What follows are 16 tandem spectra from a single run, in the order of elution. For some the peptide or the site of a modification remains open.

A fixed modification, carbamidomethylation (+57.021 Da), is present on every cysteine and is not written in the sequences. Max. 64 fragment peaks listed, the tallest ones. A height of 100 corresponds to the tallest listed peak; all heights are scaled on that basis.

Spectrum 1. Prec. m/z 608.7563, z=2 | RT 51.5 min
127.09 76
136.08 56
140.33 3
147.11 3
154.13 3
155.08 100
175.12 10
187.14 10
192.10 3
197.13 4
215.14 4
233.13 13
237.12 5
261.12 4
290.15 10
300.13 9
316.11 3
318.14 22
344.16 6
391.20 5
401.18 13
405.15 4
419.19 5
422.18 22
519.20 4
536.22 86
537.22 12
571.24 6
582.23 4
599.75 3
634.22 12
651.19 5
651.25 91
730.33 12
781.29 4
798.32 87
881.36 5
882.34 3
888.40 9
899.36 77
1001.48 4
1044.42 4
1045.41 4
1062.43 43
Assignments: 175.12 = y1 | 422.18 = y3 | 536.22 = y4 | 651.25 = y5 | 798.32 = y6 | 899.36 = y7 | 1062.43 = y8 | 155.08 = b2 | 318.14 = b3 | 419.19 = b4 | 405.15 = y3-NH3 | 519.20 = y4-NH3 | 634.22 = y5-NH3 | 781.29 = y6-NH3 | 881.36 = y7-H2O | 882.34 = y7-NH3 | 1044.42 = y8-H2O | 571.24 = y9-H2O(2+) | 300.13 = b3-H2O | 401.18 = b4-H2O | 127.09 = a2 | 290.15 = a3 | 391.20 = a4 | 599.75 = precursor-H2O(2+) | 233.13 = internal PY-CO | 261.12 = internal PY | 136.08 = immonium Y | 1045.41 = y8-H2O isotope
Possible peptides:
#1 GPYTFN[Deamidated]NCSR (0.98)
Modified residues: deamidation on N6 | Molecular formula: C51H73N15O18S | Calculated monoisotopic mass: 1215.4979 Da | Error: +0.1 ppm | Neutral mass: 1215.498 Da

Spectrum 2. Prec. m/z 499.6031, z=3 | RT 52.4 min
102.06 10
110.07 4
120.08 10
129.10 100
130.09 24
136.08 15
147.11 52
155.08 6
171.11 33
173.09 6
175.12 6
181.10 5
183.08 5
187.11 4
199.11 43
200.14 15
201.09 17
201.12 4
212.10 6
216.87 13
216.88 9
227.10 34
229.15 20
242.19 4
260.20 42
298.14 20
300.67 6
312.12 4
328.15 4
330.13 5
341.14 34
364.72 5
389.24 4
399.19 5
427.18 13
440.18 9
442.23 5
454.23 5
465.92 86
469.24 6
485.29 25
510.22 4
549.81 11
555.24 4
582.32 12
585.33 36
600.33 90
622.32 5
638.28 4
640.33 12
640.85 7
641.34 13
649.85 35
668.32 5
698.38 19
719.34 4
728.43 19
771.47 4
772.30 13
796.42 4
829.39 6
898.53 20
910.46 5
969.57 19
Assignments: 147.11 = y1 | 389.24 = y3 | 600.33 = y5 | 300.67 = y5(2+) | 728.43 = y6 | 364.72 = y6(2+) | 898.53 = y8 | 969.57 = y9 | 485.29 = y9(2+) | 549.81 = y10(2+) | 585.33 = y11(2+) | 649.85 = y12(2+) | 698.38 = y13(2+) | 465.92 = y13(3+) | 199.11 = b2 | 328.15 = b3 | 399.19 = b4 | 129.10 = y1-H2O | 130.09 = y1-NH3 | 229.15 = y2-NH3 | 582.32 = y5-H2O | 640.85 = y12-H2O(2+) | 641.34 = y12-NH3(2+) | 181.10 = b2-H2O | 510.22 = b5-H2O | 638.28 = b7-H2O | 171.11 = a2 | 173.09 = internal EA-CO | 183.08 = internal EA-H2O | 201.09 = internal EA | 212.10 = internal PN | 227.10 = internal PE | 242.19 = internal LK | 298.14 = internal PEA | 312.12 = internal EAE-H2O | 330.13 = internal EAE | 427.18 = internal PEAE | 454.23 = internal PNE[Methyl]V | 555.24 = internal PEAEAG | 102.06 = immonium E
Possible peptides:
#1 TPEAEAGLKPNE[Methyl]VK (0.40)
#2 something unlisted (0.60)
Neutral mass: 1495.787 Da

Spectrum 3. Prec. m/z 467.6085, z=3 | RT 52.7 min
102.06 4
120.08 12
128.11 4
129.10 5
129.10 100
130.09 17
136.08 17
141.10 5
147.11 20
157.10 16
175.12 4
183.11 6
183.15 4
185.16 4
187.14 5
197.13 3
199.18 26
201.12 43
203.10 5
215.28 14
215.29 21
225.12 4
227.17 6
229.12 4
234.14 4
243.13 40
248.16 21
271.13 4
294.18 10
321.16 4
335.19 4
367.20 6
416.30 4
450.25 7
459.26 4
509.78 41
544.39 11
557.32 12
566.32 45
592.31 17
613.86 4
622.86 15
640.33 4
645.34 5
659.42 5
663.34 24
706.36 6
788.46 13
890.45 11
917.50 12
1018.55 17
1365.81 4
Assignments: nothing assigned
Possible peptides: no confident match
Neutral mass: 1399.804 Da

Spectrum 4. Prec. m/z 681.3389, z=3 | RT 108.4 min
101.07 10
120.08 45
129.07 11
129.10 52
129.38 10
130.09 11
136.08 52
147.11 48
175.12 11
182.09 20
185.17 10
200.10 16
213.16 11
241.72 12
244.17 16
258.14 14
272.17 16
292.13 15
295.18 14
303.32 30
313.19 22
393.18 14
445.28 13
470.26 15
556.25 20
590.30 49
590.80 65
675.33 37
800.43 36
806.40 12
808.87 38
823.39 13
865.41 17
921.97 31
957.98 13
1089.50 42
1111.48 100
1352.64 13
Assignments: 147.11 = y1 | 445.28 = y4 | 1111.48 = y10 | 556.25 = y10(2+) | 1352.64 = y12 | 808.87 = y14(2+) | 865.41 = y15(2+) | 921.97 = y16(2+) | 200.10 = b2 | 313.19 = b3 | 129.10 = y1-H2O | 130.09 = y1-NH3 | 258.14 = y2-NH3 | 182.09 = b2-H2O | 295.18 = b3-H2O | 800.43 = b7-H2O | 101.07 = a1 | 675.33 = precursor-H2O(3+) | 292.13 = internal YQ | 393.18 = internal TYQ | 136.08 = immonium Y
Possible peptides:
#1 QAIITYQIPSTDDEVAQK plus a sodium ion in place of a proton (+21.982 Da), site not determined (0.40)
#2 something unlisted (0.60)
Neutral mass: 2040.995 Da

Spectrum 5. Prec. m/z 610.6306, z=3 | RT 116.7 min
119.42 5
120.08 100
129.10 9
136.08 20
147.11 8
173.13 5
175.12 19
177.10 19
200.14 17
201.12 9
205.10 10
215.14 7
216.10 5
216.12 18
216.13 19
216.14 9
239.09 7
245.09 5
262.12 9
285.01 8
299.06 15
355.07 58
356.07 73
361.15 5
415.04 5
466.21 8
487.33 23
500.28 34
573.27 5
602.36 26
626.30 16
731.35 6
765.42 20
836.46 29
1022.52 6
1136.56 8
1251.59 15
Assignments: 175.12 = y1 | 487.33 = y4 | 602.36 = y5 | 765.42 = y6 | 836.46 = y7 | 1022.52 = y9 | 1136.56 = y10 | 1251.59 = y11 | 626.30 = y11(2+) | 205.10 = b2 | 466.21 = b4 | 200.14 = y3-NH3(2+) | 731.35 = y13-NH3(2+) | 177.10 = a2 | 262.12 = internal FN | 120.08 = immonium F | 136.08 = immonium Y
Possible peptides:
#1 FGFNIDNGEAYDAVK[Methyl]R (0.75)
#2 FGFNIDNGEAYD[Methyl]AVKR (0.10)
#3 something unlisted (0.15)
Too few site-determining ions to place the modification firmly.
Neutral mass: 1828.870 Da

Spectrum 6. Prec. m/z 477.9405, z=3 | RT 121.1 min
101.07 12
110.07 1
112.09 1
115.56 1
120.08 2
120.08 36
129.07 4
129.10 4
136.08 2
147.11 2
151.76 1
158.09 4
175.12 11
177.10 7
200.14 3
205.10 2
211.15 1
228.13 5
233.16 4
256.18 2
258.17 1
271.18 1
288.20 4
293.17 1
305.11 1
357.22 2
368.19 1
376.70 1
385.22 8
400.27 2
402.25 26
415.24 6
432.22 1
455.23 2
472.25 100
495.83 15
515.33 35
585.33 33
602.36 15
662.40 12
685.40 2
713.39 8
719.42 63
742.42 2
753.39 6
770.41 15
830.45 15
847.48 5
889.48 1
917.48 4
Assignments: nothing assigned
Possible peptides: no reliable match
Neutral mass: 1430.800 Da

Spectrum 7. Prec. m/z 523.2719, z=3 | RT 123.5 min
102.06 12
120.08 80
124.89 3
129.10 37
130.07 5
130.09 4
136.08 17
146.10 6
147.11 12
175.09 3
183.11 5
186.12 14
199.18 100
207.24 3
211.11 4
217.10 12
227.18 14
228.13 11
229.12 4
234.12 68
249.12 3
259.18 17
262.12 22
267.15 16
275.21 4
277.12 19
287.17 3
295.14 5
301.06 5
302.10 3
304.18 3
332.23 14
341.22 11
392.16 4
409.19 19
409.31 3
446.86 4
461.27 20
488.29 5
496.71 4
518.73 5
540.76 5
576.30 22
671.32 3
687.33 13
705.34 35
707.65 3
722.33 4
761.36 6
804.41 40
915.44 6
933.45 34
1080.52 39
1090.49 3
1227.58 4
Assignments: nothing assigned
Possible peptides: none found
Neutral mass: 1566.794 Da

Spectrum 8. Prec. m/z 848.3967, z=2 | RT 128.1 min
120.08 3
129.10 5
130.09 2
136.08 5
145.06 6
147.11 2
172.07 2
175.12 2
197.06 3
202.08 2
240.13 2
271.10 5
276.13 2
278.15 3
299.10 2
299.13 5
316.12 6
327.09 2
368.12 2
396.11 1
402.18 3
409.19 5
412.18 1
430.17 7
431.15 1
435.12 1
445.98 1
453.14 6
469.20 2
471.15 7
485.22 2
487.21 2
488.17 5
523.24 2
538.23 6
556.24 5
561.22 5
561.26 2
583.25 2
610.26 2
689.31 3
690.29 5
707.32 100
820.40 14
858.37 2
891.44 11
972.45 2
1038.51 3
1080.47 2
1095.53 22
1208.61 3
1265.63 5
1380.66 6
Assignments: 147.11 = y1 | 278.15 = y2 | 409.19 = y3 | 523.24 = y4 | 610.26 = y5 | 707.32 = y6 | 820.40 = y7 | 891.44 = y8 | 1038.51 = y9 | 1095.53 = y10 | 1208.61 = y11 | 1265.63 = y12 | 1380.66 = y13 | 145.06 = b2 | 202.08 = b3 | 316.12 = b4 | 431.15 = b5 | 488.17 = b6 | 129.10 = y1-H2O | 130.09 = y1-NH3 | 689.31 = y6-H2O | 690.29 = y6-NH3 | 299.10 = b4-NH3 | 471.15 = b6-NH3 | 583.25 = b7-H2O | 858.37 = b10-H2O | 972.45 = b11-NH3 | 172.07 = internal GN | 276.13 = internal GFA | 299.13 = internal PSN | 430.17 = internal PSNM | 561.22 = internal PSNMM | 120.08 = immonium F
Possible peptides:
#1 SGGNN[Deamidated]GIGFAIPSNMMK (0.99)
Modified residues: deamidation on N5 | Molecular formula: C71H114N20O24S2 | Calculated monoisotopic mass: 1694.7756 Da | Error: +1.9 ppm | Neutral mass: 1694.779 Da

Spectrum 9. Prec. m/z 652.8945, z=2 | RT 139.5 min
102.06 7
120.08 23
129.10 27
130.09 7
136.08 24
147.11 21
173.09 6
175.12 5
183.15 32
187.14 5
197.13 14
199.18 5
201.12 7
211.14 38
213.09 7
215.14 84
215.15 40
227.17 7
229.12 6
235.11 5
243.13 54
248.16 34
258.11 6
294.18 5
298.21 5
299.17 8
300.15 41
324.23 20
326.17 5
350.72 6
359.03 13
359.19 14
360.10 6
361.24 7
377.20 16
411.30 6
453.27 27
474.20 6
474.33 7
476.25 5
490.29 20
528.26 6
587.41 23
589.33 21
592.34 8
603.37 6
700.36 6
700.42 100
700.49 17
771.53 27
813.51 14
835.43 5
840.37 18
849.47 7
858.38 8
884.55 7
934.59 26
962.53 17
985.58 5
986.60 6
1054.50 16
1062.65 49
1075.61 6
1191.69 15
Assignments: nothing assigned
Possible peptides: unknown
Neutral mass: 1303.774 Da

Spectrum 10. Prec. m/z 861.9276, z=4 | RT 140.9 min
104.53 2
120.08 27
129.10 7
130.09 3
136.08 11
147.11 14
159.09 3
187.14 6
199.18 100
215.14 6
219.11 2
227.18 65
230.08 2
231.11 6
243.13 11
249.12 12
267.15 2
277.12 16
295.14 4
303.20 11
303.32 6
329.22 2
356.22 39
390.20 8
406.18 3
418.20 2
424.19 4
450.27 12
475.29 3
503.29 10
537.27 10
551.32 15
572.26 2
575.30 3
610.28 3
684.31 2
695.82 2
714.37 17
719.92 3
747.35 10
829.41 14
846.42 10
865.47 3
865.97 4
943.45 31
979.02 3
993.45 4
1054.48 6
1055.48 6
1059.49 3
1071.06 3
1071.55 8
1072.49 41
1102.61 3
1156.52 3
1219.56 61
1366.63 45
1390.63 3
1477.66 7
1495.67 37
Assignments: 147.11 = y1 | 575.30 = y5 | 747.35 = y7 | 846.42 = y8 | 993.45 = y9 | 1156.52 = y10 | 215.14 = b2 | 1102.61 = b10 | 865.47 = b16(2+) | 1071.06 = b20(2+) | 714.37 = b20(3+) | 129.10 = y1-H2O | 130.09 = y1-NH3 | 187.14 = a2 | 120.08 = immonium F | 136.08 = immonium Y | 865.97 = b16(2+) isotope | 1071.55 = b20(2+) isotope
Possible peptides:
#1 TIAGFKEILEGKVDDLPENAFYM[Oxidation]VGDLDEAK picked at isotope +1 (0.80)
#2 TIAGFKEILEGKVDDLPEN[Deamidated]AFYM[Oxidation]VGDLDEAK (0.10)
A deamidated peptide is hard to tell from a heavier isotope of the unmodified one.
Neutral mass: 3443.681 Da (M+1 peak)

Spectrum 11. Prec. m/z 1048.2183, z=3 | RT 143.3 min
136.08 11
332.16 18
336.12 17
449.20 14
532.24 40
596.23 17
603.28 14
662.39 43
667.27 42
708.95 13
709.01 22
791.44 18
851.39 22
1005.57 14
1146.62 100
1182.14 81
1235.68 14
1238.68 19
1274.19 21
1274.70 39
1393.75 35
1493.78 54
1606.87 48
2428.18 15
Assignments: 662.39 = y5 | 791.44 = y6 | 1005.57 = y8 | 1493.78 = y13 | 1606.87 = y14 | 1146.62 = y21(2+) | 1182.14 = y22(2+) | 1238.68 = y23(2+) | 1274.19 = y24(2+) | 336.12 = b3 | 449.20 = b4 | 596.23 = b5 | 667.27 = b6 | 851.39 = b8 | 532.24 = b5-CH4SO | 603.28 = b6-CH4SO | 332.16 = internal LM[Oxidation]A | 136.08 = immonium Y | 1274.70 = y24(2+) isotope
Possible peptides:
#1 N[Deamidated]GYLM[Oxidation]AIAPTSSISILTGTTQTIEPVYKR (0.85)
#2 something unlisted (0.15)
Modified residues: deamidation on N1 and oxidation on M5 | Molecular formula: C139H228N34O46S | Calculated monoisotopic mass: 3141.6268 Da | Error: +2.0 ppm | Neutral mass: 3141.633 Da

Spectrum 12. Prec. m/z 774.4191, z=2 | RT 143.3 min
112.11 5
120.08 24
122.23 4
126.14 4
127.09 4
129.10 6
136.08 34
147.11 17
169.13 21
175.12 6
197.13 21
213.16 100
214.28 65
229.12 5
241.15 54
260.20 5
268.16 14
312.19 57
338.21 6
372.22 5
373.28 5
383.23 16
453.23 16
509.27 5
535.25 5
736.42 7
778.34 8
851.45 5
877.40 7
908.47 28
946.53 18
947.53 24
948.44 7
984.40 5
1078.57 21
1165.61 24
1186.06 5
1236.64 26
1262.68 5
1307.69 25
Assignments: 147.11 = y1 | 260.20 = y2 | 373.28 = y3 | 736.42 = y6 | 851.45 = y7 | 908.47 = y8 | 1078.57 = y10 | 1165.61 = y11 | 1236.64 = y12 | 1307.69 = y13 | 241.15 = b2 | 312.19 = b3 | 383.23 = b4 | 129.10 = y1-H2O | 509.27 = b6-H2O | 213.16 = a2 | 120.08 = immonium F
Possible peptides:
#1 [Delta:H(2)C(2)]-TLAASGIGDFSEILK (0.85)
#2 something unlisted (0.15)
Modified residues: an acetaldehyde adduct on the N-terminus | Calculated monoisotopic mass: 1546.8243 Da | Error: -0.4 ppm | Neutral mass: 1546.824 Da

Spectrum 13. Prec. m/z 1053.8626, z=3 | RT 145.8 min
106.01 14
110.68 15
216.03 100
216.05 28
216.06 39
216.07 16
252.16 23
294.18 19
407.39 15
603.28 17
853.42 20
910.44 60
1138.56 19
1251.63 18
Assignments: 294.18 = y2 | 853.42 = y8 | 910.44 = y9 | 1138.56 = y11 | 1251.63 = y12 | 603.28 = b6
Possible peptides:
#1 GFPTEAPWVIQGPGENAGVIDIGGNM[Oxidation]AAVFK picked at isotope +1 (0.60)
#2 something unlisted (0.40)
Neutral mass: 3158.566 Da (M+1 peak)

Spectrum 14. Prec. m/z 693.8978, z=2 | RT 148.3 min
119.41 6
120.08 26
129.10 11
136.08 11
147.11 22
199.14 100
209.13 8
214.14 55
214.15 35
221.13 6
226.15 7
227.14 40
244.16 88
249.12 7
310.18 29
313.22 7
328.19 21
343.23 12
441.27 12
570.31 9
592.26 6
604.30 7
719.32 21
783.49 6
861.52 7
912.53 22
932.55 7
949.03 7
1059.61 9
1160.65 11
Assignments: 147.11 = y1 | 244.16 = y2 | 343.23 = y3 | 783.49 = y7 | 912.53 = y8 | 1059.61 = y9 | 1160.65 = y10 | 227.14 = b2 | 328.19 = b3 | 604.30 = b5 | 719.32 = b6 | 129.10 = y1-H2O | 226.15 = y2-H2O | 209.13 = b2-H2O | 310.18 = b3-H2O | 199.14 = a2 | 221.13 = internal TF-CO | 249.12 = internal TF | 441.27 = internal DVLL | 120.08 = immonium F
Possible peptides:
#1 [Acetyl]-ALTFEDVLLVPK (0.85)
#2 something unlisted (0.15)
Modified residues: acetylation on the N-terminus | Molecular formula: C66H107N13O19 | Calculated monoisotopic mass: 1385.7806 Da | Error: +0.3 ppm | Neutral mass: 1385.781 Da

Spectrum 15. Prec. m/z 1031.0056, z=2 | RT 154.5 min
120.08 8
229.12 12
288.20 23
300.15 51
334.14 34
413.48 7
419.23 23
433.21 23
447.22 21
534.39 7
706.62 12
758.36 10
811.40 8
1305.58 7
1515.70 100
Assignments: 288.20 = y2 | 811.40 = y7 | 1305.58 = y11 | 1515.70 = y13 | 758.36 = y13(2+) | 229.12 = b2 | 300.15 = b3 | 447.22 = b4 | 419.23 = a4 | 334.14 = internal N[Deamidated]AF | 433.21 = internal N[Deamidated]AFV | 120.08 = immonium F
Possible peptides:
#1 IN[Deamidated]AFVPLSEMFGYSTDLR (0.85)
#2 something unlisted (0.15)
Modified residues: deamidation on N2 | Molecular formula: C94H141N21O29S | Calculated monoisotopic mass: 2059.9925 Da | Error: +2.0 ppm | Neutral mass: 2059.997 Da

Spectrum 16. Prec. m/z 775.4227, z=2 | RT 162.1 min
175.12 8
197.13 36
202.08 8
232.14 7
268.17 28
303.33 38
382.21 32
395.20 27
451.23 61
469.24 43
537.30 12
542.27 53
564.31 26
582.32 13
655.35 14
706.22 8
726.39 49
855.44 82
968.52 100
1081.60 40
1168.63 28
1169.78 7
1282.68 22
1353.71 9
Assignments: 175.12 = y1 | 232.14 = y2 | 395.20 = y3 | 542.27 = y4 | 655.35 = y5 | 726.39 = y6 | 855.44 = y7 | 968.52 = y8 | 1081.60 = y9 | 1168.63 = y10 | 1282.68 = y11 | 1353.71 = y12 | 197.13 = b2 | 268.17 = b3 | 382.21 = b4 | 469.24 = b5 | 582.32 = b6 | 451.23 = b5-H2O | 564.31 = b6-H2O | 202.08 = internal NS
Possible peptides:
#1 [Delta:H(2)C(2)]-LGANSLLEALFYGR (0.90)
Modified residues: an acetaldehyde adduct on the N-terminus | Calculated monoisotopic mass: 1548.8300 Da | Error: +0.5 ppm | Neutral mass: 1548.831 Da

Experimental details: The biological source of the sample is Nautilia sp. PV-1. The study examines how hydrostatic pressure affects protein expression in a piezophilic, thermophilic, chemolithoautotrophic deep-sea vent bacterium. Cells were grown in a high-pressure continuous culture at high pressure (20 MPa) and low pressure, and in low-pressure batch culture, and compared by label-free spectral-counting proteomics with two biological and two technical replicates. Conditions of this sample: strain: PV-1; material: cells; genome: NZ_CP026530. enzyme=trypsin. The instrument used was Q Exactive HF.